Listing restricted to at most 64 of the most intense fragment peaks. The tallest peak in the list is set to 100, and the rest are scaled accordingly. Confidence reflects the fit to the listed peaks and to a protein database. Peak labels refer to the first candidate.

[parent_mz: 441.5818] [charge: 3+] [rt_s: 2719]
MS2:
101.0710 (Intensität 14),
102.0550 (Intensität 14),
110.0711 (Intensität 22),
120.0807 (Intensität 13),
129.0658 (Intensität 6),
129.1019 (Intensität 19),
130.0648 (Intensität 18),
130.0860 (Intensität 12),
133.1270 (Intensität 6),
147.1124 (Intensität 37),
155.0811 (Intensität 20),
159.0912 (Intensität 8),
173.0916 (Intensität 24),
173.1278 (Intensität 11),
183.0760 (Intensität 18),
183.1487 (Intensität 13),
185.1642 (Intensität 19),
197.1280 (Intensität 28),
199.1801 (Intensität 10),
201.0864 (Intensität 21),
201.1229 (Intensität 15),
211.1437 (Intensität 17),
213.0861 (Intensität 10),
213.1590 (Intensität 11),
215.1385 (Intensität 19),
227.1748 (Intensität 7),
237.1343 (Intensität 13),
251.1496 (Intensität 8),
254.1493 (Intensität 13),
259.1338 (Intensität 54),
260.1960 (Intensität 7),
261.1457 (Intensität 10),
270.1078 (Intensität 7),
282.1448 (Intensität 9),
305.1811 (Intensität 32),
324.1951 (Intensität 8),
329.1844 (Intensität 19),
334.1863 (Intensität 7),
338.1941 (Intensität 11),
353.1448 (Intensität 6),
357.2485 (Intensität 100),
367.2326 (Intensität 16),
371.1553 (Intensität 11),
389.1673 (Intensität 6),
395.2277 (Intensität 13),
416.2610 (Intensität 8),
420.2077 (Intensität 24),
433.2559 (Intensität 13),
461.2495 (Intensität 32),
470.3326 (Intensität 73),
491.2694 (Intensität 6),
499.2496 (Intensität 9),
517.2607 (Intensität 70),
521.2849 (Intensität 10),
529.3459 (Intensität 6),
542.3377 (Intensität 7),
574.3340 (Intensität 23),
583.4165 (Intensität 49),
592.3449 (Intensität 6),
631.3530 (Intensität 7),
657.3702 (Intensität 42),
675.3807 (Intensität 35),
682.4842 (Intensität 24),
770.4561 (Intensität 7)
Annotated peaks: 102.0550 -> a1 | 110.0711 -> imm. H | 129.1019 -> y1-H2O | 130.0860 -> y1-NH3 | 147.1124 -> y1 | 215.1385 -> a2 | 259.1338 -> y5^2 | 270.1078 -> int PDG | 305.1811 -> y3 | 338.1941 -> b6-H2O^2 | 371.1553 -> int PDGT | 420.2077 -> y4 | 461.2495 -> b4-H2O | 491.2694 -> y9^2 | 499.2496 -> y5-H2O | 517.2607 -> y5 | 574.3340 -> b5-H2O | 592.3449 -> b5 | 675.3807 -> b6-H2O
Potential peptides:
#1 EIVHLTLPDGTK (99%)
Chemical formula: C59H99N15O19
Precursor error: -0.4 ppm
Share of listed intensity explained: 37%
Bond coverage: 6 of 11
Taxon: Homo sapiens
Measured neutral mass: 1321.724 Da

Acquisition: Origin (species): Homo sapiens. Recorded for this sample: strain: HCA2-hTert; material: primary fibroblasts; genotype: ATG5 knockout; treatment: heavy SILAC labeling (13C6 Arg, 13C6 Lys); time: 4 days of labeling; medium: SILAC MEM with 15% dialyzed FBS; setting: confluent quiescent culture; fraction: 3. Fragmentation | HCD.